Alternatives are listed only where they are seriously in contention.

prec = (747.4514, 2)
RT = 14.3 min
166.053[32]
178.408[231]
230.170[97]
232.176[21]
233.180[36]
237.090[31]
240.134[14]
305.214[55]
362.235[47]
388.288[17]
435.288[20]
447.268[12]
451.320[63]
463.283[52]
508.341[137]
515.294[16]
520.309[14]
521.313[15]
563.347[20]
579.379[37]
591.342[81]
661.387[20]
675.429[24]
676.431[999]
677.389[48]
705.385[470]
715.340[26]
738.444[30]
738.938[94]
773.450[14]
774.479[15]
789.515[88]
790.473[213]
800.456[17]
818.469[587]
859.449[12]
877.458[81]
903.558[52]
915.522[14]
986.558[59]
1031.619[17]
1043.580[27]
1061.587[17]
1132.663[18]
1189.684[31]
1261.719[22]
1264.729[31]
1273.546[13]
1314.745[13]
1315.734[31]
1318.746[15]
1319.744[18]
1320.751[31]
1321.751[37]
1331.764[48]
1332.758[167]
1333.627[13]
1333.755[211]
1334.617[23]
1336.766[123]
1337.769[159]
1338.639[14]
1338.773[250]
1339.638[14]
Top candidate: (+304.21)-GTQNIPAGK(+304.21) - 99%
PTMs: a TMTpro tag on the N-terminus and a TMTpro tag on K9 | Calculated mass: 1492.8859 Da | Explained intensity: 62% | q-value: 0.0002 | Protein match: Transcriptional repressor p66-alpha (GATAD2A, Q86YP4) | Location: 196-204 | Species: Homo sapiens | Residues the ladder does not order: none
Peak labels: 676.431 = y4, 818.469 = b5, 705.385 = b4, 790.473 = a5, 508.341 = y2, 738.938 = precursor-NH3++, 789.515 = y5, 591.342 = b3, 451.320 = y1, 986.558 = b7, 305.214 = intact tag, 903.558 = y6, 463.283 = b2, 677.389 = a4, 362.235 = b1, 579.379 = y3, 738.444 = precursor-H2O++, 1043.580 = b8, 435.288 = a2, 563.347 = a3, 1132.663 = y8, 1031.619 = y7, 800.456 = b5-H2O, 915.522 = b6

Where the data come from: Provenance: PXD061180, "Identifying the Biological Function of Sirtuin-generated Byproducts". Organism: Homo sapiens. Sample conditions: strain: HCT116; material: cell lysate; extract: soluble fraction after 48-58 °C heat gradient; multiplexed treatments: water control, O-acetyl-ADP-ribose, ADP-ribose, nicotinamide, NAD, AMP (1 mM each). Protease for the digest: trypsin. The instrument in this experiment was Orbitrap Fusion Lumos; ions were fragmented by HCD.